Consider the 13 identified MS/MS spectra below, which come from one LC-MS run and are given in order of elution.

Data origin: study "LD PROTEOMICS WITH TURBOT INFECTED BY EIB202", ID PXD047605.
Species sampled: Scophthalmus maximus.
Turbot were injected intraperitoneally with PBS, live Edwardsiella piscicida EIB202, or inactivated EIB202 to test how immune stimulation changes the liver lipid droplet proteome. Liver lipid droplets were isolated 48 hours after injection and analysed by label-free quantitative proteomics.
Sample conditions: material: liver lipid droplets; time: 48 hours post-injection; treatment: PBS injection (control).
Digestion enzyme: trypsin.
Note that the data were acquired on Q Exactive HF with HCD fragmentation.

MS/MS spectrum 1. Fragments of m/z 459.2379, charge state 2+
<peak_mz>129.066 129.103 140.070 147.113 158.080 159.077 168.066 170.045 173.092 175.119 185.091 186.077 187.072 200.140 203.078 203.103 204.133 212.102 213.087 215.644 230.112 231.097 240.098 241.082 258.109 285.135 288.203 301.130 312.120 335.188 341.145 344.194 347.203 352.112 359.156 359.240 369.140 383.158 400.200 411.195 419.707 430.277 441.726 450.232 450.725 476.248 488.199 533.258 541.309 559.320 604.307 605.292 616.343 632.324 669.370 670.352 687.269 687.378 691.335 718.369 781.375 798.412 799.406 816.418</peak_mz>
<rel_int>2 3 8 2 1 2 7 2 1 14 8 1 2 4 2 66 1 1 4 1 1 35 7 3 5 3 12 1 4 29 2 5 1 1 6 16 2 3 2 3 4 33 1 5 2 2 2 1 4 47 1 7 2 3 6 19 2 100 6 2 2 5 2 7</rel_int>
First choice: TEQEAALR (99%)
Chemical formula: C37H64N12O15
Calculated monoisotopic mass: 916.4614 Da
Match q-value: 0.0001
Annotation: 175.12 y1, 203.10 a2, 213.09 b2-H2O, 215.64 y4²⁺, 230.11 internal EQ-CO, 231.10 b2, 240.10 internal EQ-H2O, 258.11 internal EQ, 288.20 y2, 335.19 y6-H2O²⁺, 341.15 b3-H2O, 344.19 y6²⁺, 359.16 b3, 359.24 y3, 400.20 y7-NH3²⁺, 430.28 y4, 450.23 precursor-H2O²⁺, 450.73 precursor-NH3²⁺, 488.20 b4, 541.31 y5-H2O, 559.32 y5, 669.37 y6-H2O, 670.35 y6-NH3, 687.38 y6, 798.41 y7-H2O, 816.42 y7

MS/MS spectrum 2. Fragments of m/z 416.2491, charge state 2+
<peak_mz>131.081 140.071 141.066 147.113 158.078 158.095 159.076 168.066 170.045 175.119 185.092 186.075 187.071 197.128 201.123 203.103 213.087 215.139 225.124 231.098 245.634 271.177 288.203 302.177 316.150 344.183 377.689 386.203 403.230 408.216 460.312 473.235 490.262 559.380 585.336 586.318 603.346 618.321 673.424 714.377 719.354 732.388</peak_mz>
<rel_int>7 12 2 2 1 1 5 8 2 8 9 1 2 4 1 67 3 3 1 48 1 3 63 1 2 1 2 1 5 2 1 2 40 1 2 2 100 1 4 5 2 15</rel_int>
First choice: SANVTLVK (90%)
Chemical formula: C36H66N10O12
Calculated monoisotopic mass: 830.4862 Da
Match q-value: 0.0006
Annotation: 131.08 a2, 141.07 b2-H2O, 147.11 y1, 159.08 b2, 460.31 y4, 473.24 b5, 559.38 y5, 586.32 b6, 673.42 y6

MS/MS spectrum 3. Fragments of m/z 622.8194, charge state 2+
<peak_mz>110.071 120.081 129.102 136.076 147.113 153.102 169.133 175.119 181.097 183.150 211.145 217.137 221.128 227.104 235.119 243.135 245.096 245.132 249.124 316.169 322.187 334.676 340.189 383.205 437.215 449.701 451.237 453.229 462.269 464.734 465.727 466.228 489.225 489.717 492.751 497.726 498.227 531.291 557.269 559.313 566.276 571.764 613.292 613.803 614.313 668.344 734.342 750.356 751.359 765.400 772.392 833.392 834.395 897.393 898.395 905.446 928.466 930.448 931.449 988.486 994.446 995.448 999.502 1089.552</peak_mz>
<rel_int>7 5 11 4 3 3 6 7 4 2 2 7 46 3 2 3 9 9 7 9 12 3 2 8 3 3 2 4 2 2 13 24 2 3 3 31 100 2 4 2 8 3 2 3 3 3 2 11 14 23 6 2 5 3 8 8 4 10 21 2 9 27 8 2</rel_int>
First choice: LPEPHSSVHEL (90%)
Chemical formula: C55H85N15O18
Calculated monoisotopic mass: 1243.6197 Da
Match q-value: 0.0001
Annotation: 110.07 H immonium, 183.15 a2, 211.15 b2, 243.14 y2-H2O, 340.19 b3, 453.23 y8²⁺, 492.75 b9²⁺, 557.27 b10²⁺, 566.28 y10²⁺, 613.80 precursor-H2O²⁺, 614.31 precursor-NH3²⁺, 905.45 y8

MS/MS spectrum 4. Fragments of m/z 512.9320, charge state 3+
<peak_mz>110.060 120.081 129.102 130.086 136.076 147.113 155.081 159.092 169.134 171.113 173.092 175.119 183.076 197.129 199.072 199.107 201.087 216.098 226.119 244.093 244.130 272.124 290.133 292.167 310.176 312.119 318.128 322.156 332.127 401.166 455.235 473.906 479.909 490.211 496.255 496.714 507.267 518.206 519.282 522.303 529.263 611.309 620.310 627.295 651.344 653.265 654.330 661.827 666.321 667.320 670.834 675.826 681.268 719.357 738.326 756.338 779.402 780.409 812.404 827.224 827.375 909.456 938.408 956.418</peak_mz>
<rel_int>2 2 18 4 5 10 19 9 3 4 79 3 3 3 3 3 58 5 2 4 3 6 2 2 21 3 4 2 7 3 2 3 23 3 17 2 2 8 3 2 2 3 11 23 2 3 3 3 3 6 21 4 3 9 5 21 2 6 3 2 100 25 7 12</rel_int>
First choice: VPTSDKPGTFANFR (99%)
Chemical formula: C69H105N19O21
Calculated monoisotopic mass: 1535.7732 Da
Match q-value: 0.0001
Annotation: 120.08 F immonium, 169.13 a2, 175.12 y1, 197.13 b2, 455.24 y8²⁺, 479.91 y13³⁺, 507.27 y4, 519.28 y9²⁺, 611.31 b6-NH3, 620.31 y11²⁺, 654.33 y5, 661.83 y12-H2O²⁺, 670.83 y12²⁺, 719.36 y13²⁺, 812.40 y7, 909.46 y8

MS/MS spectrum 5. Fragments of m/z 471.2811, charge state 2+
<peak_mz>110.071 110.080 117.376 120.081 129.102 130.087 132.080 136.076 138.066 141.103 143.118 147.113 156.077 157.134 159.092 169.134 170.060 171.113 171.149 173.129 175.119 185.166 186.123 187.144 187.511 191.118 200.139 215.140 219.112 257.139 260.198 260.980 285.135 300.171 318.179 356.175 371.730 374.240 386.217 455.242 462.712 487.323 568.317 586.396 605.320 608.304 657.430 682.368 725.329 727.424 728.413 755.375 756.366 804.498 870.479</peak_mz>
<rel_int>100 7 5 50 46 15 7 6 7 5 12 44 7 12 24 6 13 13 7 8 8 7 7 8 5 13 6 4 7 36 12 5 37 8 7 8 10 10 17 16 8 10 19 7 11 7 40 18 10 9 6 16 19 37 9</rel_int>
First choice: HFAVLNLK (99%)
Chemical formula: C45H72N12O10
Calculated monoisotopic mass: 940.5494 Da
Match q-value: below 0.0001
Annotation: 110.07 H immonium, 120.08 F immonium, 129.10 y1-H2O, 130.09 y1-NH3, 143.12 internal AV-CO, 147.11 y1, 171.11 internal AV, 191.12 internal FA-CO, 219.11 internal FA, 257.14 a2, 260.20 y2, 285.14 b2, 318.18 internal FAV, 356.18 b3, 374.24 y3, 455.24 b4, 487.32 y4, 586.40 y5, 657.43 y6, 682.37 b6, 804.50 y7

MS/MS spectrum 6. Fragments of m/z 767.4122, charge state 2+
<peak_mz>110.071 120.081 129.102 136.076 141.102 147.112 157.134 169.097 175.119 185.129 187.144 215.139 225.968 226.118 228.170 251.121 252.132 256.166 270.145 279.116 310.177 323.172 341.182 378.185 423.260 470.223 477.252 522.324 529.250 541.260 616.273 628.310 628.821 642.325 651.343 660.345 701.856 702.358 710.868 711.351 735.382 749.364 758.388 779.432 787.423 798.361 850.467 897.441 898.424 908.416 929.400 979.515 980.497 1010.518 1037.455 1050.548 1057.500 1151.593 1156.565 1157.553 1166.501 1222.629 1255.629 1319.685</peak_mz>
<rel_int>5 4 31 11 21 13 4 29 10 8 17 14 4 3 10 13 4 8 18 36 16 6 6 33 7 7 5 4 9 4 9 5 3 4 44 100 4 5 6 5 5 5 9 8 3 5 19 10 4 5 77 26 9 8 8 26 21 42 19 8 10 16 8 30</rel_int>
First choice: LTPATAEAQEVIYK (99%)
Chemical formula: C69H112N16O23
Calculated monoisotopic mass: 1532.8086 Da
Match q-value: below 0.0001
Annotation: 129.10 y1-H2O, 136.08 Y immonium, 141.10 internal PA-CO, 147.11 y1, 169.10 internal PA, 187.14 a2, 215.14 b2, 252.13 internal TPA-H2O, 270.15 internal TPA, 310.18 y2, 341.18 internal PATA, 423.26 y3, 470.22 internal PATAE, 522.32 y4, 541.26 internal PATAEA, 651.34 y12-H2O²⁺, 660.35 y12²⁺, 701.86 y13-H2O²⁺, 702.36 y13-NH3²⁺, 710.87 y13²⁺, 779.43 y6, 850.47 y7, 979.52 y8, 1050.55 y9, 1151.59 y10, 1222.63 y11, 1319.69 y12
Likely also present: IAALEEQLDM(ox)ETR, charge 2, m/z 767.87; its peaks: 175.12 y1, 185.13 b2, 256.17 b3, 908.42 y7, 1037.46 y8, 1166.50 y9

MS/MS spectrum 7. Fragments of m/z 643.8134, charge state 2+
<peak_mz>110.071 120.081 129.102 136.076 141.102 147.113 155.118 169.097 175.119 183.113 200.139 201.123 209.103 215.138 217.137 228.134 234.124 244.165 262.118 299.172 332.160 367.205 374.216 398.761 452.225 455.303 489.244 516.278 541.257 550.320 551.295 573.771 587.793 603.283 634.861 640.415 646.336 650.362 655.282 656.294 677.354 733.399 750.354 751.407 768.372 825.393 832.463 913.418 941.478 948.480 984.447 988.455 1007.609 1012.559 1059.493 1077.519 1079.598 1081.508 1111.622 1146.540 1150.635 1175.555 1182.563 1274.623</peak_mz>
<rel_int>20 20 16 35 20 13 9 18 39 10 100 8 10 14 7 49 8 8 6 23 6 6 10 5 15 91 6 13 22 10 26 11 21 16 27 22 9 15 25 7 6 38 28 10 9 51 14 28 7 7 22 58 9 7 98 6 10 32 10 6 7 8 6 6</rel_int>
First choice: NIAYGIGEMYR (99%)
Chemical formula: C57H87N15O17S
Calculated monoisotopic mass: 1285.6125 Da
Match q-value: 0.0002
Annotation: 136.08 Y immonium, 175.12 y1, 200.14 a2, 228.13 b2, 299.17 b3, 655.28 y5, 750.35 y6-H2O, 768.37 y6, 825.39 y7, 988.46 y8, 1059.49 y9
Likely also present: NFDLRPGVIVR, charge 2, m/z 643.37; its peaks: 262.12 b2, 640.42 y6, 646.34 b5, 1012.56 b9, 1111.62 b10

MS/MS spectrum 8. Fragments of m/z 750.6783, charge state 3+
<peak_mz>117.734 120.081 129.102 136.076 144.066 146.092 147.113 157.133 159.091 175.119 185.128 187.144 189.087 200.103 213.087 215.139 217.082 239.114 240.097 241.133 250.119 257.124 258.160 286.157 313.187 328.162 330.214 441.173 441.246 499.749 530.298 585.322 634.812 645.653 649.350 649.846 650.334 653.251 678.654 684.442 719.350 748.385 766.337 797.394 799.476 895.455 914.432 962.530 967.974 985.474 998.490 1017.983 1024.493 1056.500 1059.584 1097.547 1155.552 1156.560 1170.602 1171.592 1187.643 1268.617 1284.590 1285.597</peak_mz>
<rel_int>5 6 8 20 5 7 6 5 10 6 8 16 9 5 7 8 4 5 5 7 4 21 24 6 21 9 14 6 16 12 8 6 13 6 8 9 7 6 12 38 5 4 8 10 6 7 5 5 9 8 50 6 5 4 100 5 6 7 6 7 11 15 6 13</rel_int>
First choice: DTPDNNPDIPFEFTEENKK (90%)
Chemical formula: C98H144N24O37
Calculated monoisotopic mass: 2249.0124 Da
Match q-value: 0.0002
Annotation: 120.08 F immonium, 129.10 y1-H2O, 147.11 y1, 189.09 a2, 217.08 b2, 634.81 y10²⁺, 678.65 y17³⁺, 748.39 y6, 797.39 y13²⁺, 895.46 y7, 1024.49 y8, 1268.62 y10

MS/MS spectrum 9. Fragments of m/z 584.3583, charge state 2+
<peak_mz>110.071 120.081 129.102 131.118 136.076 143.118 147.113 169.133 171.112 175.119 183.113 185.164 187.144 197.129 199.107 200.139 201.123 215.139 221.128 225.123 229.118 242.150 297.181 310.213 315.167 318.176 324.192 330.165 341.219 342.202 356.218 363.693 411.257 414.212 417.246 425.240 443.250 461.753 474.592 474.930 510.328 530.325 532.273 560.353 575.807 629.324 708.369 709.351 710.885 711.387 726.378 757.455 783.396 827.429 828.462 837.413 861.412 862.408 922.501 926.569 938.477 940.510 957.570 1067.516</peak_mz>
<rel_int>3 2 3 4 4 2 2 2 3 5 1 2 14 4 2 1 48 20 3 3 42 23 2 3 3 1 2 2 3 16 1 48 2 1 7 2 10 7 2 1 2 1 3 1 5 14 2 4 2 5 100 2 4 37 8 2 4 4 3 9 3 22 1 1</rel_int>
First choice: IQVPTVLVGNK (90%)
Chemical formula: C53H94N14O15
Calculated monoisotopic mass: 1166.7023 Da
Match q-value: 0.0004
Annotation: 129.10 y1-H2O, 147.11 y1, 225.12 b2-NH3, 242.15 b2, 318.18 y3, 324.19 b3-NH3, 341.22 b3, 417.25 y4, 530.33 y5, 926.57 y9
Likely also present: DILTPPDLER, charge 2, m/z 584.81; its peaks: 175.12 y1, 229.12 b2, 342.20 b3, 443.25 b4, 532.27 y4, 629.32 y5, 726.38 y6, 827.43 y7, 940.51 y8

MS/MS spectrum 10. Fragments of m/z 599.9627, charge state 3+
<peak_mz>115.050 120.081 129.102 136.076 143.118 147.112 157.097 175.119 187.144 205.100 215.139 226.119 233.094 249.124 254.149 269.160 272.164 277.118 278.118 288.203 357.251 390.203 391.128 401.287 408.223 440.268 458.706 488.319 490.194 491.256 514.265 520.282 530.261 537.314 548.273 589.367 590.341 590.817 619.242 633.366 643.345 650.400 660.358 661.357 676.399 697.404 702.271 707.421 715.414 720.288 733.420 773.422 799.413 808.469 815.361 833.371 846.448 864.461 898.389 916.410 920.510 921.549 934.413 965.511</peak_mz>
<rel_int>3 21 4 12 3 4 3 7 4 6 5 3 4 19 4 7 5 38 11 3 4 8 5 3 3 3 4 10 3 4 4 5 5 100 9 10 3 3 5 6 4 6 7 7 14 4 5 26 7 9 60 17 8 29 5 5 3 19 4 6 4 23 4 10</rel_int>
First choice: GGEM(ox)VETLTMGSTSLIR (99%)
Chemical formula: C73H128N20O28S2
Calculated monoisotopic mass: 1796.8648 Da
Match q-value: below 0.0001
Annotation: 115.05 b2, 175.12 y1, 288.20 y2, 391.13 b4, 401.29 y3, 488.32 y4, 490.19 b5, 589.37 y5, 619.24 b6, 676.40 y6, 702.27 b7-H2O, 715.41 y7-H2O, 720.29 b7, 733.42 y7, 815.36 b8-H2O, 833.37 b8, 846.45 y8-H2O, 864.46 y8, 916.41 b9-H2O, 934.41 b9, 965.51 y9

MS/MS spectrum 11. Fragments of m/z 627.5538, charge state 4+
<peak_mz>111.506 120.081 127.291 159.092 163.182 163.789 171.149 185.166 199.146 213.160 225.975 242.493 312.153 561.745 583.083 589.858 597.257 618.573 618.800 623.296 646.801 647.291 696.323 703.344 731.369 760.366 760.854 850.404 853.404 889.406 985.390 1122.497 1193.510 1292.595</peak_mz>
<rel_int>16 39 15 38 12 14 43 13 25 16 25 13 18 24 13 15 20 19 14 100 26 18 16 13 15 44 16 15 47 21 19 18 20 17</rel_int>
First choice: VVAAFNEAWNLVAHEC(cam)PNYFR (90%)
Chemical formula: C115H163N31O31S
Calculated monoisotopic mass: 2506.1852 Da
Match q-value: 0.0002
Annotation: 120.08 F immonium, 159.09 W immonium, 171.15 a2, 185.17 internal LV-CO, 199.15 b2, 213.16 internal LV, 561.75 y8²⁺, 623.30 precursor-NH3⁴⁺, 646.80 y10²⁺, 703.34 y11²⁺, 731.37 b7, 760.37 y12²⁺, 853.40 y13²⁺, 1122.50 y8, 1193.51 y9, 1292.60 y10

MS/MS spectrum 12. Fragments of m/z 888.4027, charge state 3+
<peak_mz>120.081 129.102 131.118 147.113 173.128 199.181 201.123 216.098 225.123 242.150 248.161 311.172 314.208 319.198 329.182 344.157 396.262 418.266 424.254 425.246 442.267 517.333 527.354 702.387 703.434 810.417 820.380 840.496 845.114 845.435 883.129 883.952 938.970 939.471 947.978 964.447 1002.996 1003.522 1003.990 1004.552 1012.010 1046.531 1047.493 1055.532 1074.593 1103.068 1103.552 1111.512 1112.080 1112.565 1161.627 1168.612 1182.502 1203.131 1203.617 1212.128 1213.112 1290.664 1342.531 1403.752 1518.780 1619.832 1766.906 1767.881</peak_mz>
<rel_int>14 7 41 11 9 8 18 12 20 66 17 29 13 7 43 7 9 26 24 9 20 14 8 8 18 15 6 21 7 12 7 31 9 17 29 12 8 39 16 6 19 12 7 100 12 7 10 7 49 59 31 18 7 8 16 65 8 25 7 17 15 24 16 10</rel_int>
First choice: FEAGEDFLVTVLC(cam)AM(ox)GEEC(cam)AVATK (90%)
Chemical formula: C114H179N27O40S3
Calculated monoisotopic mass: 2662.1965 Da
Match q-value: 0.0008
Annotation: 120.08 F immonium, 129.10 y1-H2O, 147.11 y1, 201.12 y4-NH3²⁺, 248.16 y2, 319.20 y3, 418.27 y4, 964.45 y9, 1182.50 y11, 1342.53 y12
Likely also present: LQSLLSQQFTDLESAYHSVVGLTK, charge 3, m/z 888.80; its peaks: 242.15 b2, 329.18 b3, 442.27 b4, 517.33 y5, 703.43 y7, 840.50 y8, 1074.59 y10, 1161.63 y11, 1290.66 y12, 1403.75 y13, 1518.78 y14, 1619.83 y15, 1766.91 y16

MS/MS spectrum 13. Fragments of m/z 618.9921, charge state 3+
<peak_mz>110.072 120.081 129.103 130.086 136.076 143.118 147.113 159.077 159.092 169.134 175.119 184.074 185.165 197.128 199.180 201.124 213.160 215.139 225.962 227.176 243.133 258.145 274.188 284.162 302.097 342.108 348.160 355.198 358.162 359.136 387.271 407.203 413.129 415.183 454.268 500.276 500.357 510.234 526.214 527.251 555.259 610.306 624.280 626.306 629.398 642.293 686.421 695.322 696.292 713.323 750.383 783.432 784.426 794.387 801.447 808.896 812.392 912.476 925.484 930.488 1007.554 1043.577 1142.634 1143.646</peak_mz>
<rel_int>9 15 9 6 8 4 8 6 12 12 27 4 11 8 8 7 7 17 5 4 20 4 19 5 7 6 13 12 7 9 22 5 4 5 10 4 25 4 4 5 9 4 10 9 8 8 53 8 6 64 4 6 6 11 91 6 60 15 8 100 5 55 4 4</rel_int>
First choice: WGDPVSAVLEDGELLVR (99%)
Chemical formula: C83H131N21O27
Calculated monoisotopic mass: 1853.9523 Da
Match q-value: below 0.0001
Annotation: 159.08 internal SA, 159.09 W immonium, 169.13 internal PV-CO, 175.12 y1, 185.17 internal VL-CO, 197.13 internal PV, 199.18 internal LL-CO, 213.16 internal VL, 215.14 internal LE-CO, 227.18 internal LL, 243.13 internal LE, 258.15 internal VSA, 274.19 y2, 284.16 internal PVS, 302.10 internal EDG, 355.20 internal PVSA, 358.16 internal LED, 359.14 b3, 387.27 y3, 415.18 internal LEDG, 454.27 internal PVSAV, 500.36 y4, 555.26 b5, 624.28 b6-H2O, 629.40 y5, 642.29 b6, 686.42 y6, 695.32 b7-H2O, 713.32 b7, 783.43 y7-H2O, 784.43 y7-NH3, 794.39 b8-H2O, 801.45 y7, 812.39 b8, 912.48 y8-H2O, 925.48 b9, 930.49 y8, 1043.58 y9, 1142.63 y10, 1143.65 y10 iso1